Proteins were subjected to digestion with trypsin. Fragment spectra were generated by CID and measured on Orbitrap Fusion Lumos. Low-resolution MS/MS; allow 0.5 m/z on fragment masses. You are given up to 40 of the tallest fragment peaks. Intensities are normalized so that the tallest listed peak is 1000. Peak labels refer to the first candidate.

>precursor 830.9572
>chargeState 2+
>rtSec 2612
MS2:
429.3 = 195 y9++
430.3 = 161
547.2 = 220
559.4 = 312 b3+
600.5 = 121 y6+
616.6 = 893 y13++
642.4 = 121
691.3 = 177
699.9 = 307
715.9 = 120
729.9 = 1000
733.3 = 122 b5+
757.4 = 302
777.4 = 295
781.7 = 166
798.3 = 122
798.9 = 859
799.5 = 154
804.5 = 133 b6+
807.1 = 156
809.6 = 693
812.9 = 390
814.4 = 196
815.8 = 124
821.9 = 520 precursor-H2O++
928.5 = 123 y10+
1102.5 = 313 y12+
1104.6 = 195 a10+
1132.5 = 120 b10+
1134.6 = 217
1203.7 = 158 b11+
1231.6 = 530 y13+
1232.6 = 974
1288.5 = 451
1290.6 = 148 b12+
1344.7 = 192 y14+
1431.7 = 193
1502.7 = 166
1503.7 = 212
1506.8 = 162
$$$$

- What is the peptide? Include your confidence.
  {"[TMT6plex]-SLESSAGTVAASPVR": "99%"}

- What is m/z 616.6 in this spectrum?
  For m/z 616.6, the assignment is y13++: the last 13 residues (ESSAGTVAASPVR), charge 2+.

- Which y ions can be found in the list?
  y6, y9, y10, y12, y13 and y14.

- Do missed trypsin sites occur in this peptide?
  No missed cleavages.